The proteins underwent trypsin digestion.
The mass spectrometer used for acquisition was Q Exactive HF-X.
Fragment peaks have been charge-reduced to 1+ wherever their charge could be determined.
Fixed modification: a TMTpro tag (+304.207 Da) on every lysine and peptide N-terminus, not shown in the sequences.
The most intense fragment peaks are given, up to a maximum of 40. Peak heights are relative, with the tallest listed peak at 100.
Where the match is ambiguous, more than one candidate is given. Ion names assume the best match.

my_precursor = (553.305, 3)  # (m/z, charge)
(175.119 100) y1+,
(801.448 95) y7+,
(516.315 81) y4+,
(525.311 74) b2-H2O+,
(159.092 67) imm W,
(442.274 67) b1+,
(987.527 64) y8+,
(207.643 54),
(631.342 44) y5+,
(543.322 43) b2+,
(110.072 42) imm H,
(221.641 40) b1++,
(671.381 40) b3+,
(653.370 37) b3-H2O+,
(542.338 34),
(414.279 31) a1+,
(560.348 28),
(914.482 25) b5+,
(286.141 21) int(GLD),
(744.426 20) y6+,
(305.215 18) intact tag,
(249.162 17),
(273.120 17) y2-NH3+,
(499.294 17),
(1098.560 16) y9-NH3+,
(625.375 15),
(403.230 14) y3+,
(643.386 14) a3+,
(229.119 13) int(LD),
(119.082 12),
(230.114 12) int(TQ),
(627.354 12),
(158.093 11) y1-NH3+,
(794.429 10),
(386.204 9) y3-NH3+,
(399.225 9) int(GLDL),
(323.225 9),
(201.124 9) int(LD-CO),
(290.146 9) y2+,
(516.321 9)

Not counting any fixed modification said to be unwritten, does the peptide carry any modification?
The answer is no.

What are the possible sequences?
HTQWGLDLLDR [near certain]

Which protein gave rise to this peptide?
Cdc42-interacting protein 4 (TRIP10, Q15642), residues 17 to 27.

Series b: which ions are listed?
b1, b2, b3 and b5.

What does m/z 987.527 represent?
m/z: 987.527 | Ion: y8+ | Description: the last 8 residues (WGLDLLDR), charge 1+

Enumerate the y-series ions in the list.
y1, y2, y3, y4, y5, y6, y7 and y8.